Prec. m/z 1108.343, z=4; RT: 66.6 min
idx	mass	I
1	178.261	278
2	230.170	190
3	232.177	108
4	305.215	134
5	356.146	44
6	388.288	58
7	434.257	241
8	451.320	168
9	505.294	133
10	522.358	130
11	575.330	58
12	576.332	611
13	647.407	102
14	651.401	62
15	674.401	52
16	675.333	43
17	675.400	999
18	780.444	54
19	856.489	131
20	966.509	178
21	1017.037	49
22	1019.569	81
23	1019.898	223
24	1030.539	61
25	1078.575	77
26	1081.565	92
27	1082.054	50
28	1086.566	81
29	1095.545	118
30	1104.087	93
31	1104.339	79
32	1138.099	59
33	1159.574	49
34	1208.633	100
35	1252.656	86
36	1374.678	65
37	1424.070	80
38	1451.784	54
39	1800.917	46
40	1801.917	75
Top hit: [TMTpro]-EAAVPEEEGGTPEK[TMTpro]EISIEDAK[TMTpro]LEGEEEAK[TMTpro] (prob. 99%)
PTMs: a TMTpro tag on the N-terminus, a TMTpro tag on K14, a TMTpro tag on K22 and a TMTpro tag on K30; Elemental formula: C167[13C]28H317N37[15N]8O69; Monoisotopic mass: 4429.3382 Da; Intensity explained: 78%; Bonds covered: 18 of 29; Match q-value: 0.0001; Protein match: Ryanodine receptor 2 (Ryr2, E9Q401); Protein positions: 1854-1883; Neutral mass: 4429.343 Da; Order not shown by the fragments: P5-E7, G9-T11, P12-K14, S17-D20, A21-K22, G25-E26
Peak labels: b4 = 675.400, b3 = 576.332, b1 = 434.257, y19+++ iso1 = 1019.898, y6 = 966.509, y1 = 451.320, cleaved tag = 305.215, b2 = 505.294, y10++ = 856.489, y2 = 522.358, y7 = 1095.545, a4 = 647.407, y8 = 1208.633, parent-NH3++++ = 1104.087, b15++ = 1081.565, y26+++ = 1252.656, y19+++ = 1019.569, parent-NH3++++ iso1 = 1104.339, y14++ = 1078.575, b11 = 1374.678, y3 = 651.401, b7 = 1030.539, b16++ = 1138.099, y4 = 780.444, b14++ = 1017.037, b8 = 1159.574, internal PEE = 356.146

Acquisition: The sample material stems from Mus musculus. Recorded for this sample: material: heart. Peptides were produced with trypsin as the protease. Instrument and fragmentation method: Orbitrap Fusion Lumos, HCD.